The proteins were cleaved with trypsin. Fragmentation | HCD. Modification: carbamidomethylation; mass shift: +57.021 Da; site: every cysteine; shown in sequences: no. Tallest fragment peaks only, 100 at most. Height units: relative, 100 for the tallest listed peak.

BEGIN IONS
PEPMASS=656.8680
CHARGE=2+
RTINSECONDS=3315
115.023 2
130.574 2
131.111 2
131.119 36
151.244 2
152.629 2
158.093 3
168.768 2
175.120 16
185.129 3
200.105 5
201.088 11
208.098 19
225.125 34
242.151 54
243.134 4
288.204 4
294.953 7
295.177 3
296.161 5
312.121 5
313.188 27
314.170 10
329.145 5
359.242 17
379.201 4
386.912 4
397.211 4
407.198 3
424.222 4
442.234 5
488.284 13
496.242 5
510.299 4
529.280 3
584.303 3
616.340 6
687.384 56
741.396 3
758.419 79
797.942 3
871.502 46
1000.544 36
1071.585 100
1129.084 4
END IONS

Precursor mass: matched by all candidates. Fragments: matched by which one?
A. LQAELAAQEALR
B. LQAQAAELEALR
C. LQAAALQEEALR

Result: A, LQAELAAQEALR. Matched b and y ion counts: 13 for A, 8 for B and 8 for C.

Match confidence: 99%
What each peak is:
| m/z | ion |
|---|---|
| 158.093 | y1-NH3 |
| 175.120 | y1 |
| 185.129 | LA internal |
| 200.105 | QA internal |
| 201.088 | AE internal |
| 225.125 | b2-NH3 |
| 242.151 | b2 |
| 243.134 | EL internal |
| 288.204 | y2 |
| 295.177 | b3-H2O |
| 296.161 | b3-NH3 |
| 313.188 | b3 |
| 314.170 | AEL internal |
| 329.145 | QAE internal |
| 359.242 | y3 |
| 424.222 | b4-H2O |
| 442.234 | b4 |
| 488.284 | y4 |
| 616.340 | y5 |
| 687.384 | y6 |
| 741.396 | y7-NH3 |
| 758.419 | y7 |
| 871.502 | y8 |
| 1000.544 | y9 |
| 1071.585 | y10 |